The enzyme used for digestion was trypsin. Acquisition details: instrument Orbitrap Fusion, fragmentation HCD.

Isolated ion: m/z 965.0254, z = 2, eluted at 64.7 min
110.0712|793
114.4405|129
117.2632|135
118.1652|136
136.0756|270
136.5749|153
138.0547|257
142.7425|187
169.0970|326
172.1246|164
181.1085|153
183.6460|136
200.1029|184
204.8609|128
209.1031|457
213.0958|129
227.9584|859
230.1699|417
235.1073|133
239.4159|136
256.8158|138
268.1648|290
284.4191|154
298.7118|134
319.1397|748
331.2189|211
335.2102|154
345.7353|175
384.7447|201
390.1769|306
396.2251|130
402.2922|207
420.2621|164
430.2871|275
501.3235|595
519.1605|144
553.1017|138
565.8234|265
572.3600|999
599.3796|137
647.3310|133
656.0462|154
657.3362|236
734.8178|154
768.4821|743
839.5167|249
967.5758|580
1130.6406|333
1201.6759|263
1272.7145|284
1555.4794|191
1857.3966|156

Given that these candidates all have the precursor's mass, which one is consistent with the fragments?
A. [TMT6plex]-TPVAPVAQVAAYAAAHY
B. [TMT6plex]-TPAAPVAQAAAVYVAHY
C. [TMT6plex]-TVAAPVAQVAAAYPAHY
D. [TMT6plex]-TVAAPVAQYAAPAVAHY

Candidate D, [TMT6plex]-TVAAPVAQYAAPAVAHY. The b and y ion matches total 3 for A, 3 for B, 9 for C and 13 for D.

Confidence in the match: 0.99
Explained peaks: immonium H (110.0712), immonium Y (136.0756), int. AP (169.0970), int. AH-CO (181.1085), int. AQ (200.1029), int. AH (209.1031), tag ion (230.1699), int. YA (235.1073), int. APV (268.1648), y2 (319.1397), b1 (331.2189), y3 (390.1769), int. PVAQ (396.2251), a2 (402.2922), b2 (430.2871), b3 (501.3235), b4 (572.3600), y6 (657.3362), b6 (768.4821), b7 (839.5167), b8 (967.5758), b9 (1130.6406), b10 (1201.6759), b11 (1272.7145)